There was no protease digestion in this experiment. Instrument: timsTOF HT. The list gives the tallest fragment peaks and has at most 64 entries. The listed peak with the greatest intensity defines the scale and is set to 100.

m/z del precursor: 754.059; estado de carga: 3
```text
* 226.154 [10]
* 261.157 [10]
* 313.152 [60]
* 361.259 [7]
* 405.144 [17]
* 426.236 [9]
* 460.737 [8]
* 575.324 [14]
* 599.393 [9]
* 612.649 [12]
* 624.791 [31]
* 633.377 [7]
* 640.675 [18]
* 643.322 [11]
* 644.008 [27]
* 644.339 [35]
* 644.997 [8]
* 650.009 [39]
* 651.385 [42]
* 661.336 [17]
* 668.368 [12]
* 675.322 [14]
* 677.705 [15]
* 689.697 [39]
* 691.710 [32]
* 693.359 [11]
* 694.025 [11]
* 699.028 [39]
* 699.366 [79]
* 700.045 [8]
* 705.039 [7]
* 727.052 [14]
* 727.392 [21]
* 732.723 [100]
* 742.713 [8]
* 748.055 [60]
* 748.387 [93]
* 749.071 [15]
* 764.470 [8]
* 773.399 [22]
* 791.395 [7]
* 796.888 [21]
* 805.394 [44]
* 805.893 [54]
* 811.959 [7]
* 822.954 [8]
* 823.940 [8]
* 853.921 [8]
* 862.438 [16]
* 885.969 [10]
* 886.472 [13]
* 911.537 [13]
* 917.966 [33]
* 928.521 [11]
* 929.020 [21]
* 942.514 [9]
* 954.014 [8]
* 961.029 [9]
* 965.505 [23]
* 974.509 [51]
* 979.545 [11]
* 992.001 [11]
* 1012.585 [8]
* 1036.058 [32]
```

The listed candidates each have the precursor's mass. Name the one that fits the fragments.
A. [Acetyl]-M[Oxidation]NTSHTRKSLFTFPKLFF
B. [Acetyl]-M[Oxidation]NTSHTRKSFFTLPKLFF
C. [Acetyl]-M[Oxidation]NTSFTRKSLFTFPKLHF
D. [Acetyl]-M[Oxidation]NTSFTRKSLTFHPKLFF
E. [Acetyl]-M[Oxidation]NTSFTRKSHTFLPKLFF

It's E: [Acetyl]-M[Oxidation]NTSFTRKSHTFLPKLFF.

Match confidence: secure
Fragment ions:
ion	m/z
prec-64(3+)	732.723
prec-17(3+)	748.387
y2	313.152
prec-18(3+)	748.055
b13(2+) isotope	805.893
b16(2+)	974.509
b13(2+)	805.394
y5	651.385
b15(2+)	917.966
y17(2+)	1036.058
b10(2+)	624.791
b16-18(2+)	965.505
y15(2+) isotope	929.020
b13-17(2+)	796.888
b3	405.144
y9(2+)	575.324
b11(2+)	675.322
y7	911.537
y15(2+)	928.521
internal PK	226.154
internal FL	261.157
y3	426.236
y8	1012.585
y6	764.470
b14(2+)	853.921